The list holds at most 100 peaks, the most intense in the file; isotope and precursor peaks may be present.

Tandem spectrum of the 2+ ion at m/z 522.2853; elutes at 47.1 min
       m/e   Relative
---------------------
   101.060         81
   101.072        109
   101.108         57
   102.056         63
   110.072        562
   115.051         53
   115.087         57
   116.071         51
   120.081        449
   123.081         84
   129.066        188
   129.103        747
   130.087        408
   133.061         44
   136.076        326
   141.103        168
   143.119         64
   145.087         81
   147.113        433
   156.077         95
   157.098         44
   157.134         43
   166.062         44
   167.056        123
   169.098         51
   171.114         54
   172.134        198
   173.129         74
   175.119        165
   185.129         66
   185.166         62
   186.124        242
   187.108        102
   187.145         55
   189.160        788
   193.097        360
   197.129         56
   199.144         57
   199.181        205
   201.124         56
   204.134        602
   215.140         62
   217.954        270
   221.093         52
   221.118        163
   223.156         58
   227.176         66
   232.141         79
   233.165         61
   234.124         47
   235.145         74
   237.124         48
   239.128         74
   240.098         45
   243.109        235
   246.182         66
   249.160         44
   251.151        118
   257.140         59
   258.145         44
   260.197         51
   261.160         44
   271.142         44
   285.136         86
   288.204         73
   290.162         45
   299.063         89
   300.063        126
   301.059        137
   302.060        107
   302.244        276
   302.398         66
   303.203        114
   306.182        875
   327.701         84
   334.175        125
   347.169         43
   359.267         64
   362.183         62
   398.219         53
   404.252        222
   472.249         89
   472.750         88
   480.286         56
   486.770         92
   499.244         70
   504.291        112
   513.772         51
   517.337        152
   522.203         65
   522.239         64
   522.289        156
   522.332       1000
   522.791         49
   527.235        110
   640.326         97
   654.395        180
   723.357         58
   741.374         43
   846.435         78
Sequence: AGNFHITVGK
Reliability: 99%
Elemental formula: C47H74N14O13; Calculated monoisotopic mass: 1042.5560 Da; Intensity explained: 39%; Cleavages seen: 9 of 9; Source protein: Endoplasmic reticulum-Golgi intermediate compartment protein 2 (ERGIC2, Q96RQ1); Protein positions: 182-191; Taxon: Homo sapiens; Specificity: one end was not made by the enzyme; Stretches of unproven order: none
Assigned peaks: y1 at 147.113; y2 at 204.134; y3 at 303.203; y4 at 404.252; y5 at 517.337; y6 at 654.395; y6++ at 327.701; y9++ at 486.770; b2 at 129.066; b3 at 243.109; b5 at 527.235; b6 at 640.326; b7 at 741.374; y1-H2O at 129.103; y1-NH3 at 130.087; y2-H2O at 186.124; y2-NH3 at 187.108; b7-H2O at 723.357; b7-H2O++ at 362.183; a2 at 101.072; a5 at 499.244; precursor-NH3++ at 513.772; precursor++ at 522.289; TVG internal at 258.145; FHI internal at 398.219; Imm-K at 101.108; Imm-H at 110.072; Imm-F at 120.081; precursor++ 13C at 522.791

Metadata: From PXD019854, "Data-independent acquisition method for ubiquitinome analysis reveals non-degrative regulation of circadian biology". The sample was obtained from Homo sapiens. Sample conditions: strain: U2OS; material: cells; treatment: MG132 (proteasome inhibitor); dose: 10 µM; time: 4 h; medium: DMEM with 10% fetal bovine serum; extract: diGly (K-ε-GG) antibody enrichment; fraction: pool P1. The proteins underwent trypsin digestion. Mass spectrometer Q Exactive, fragmentation HCD.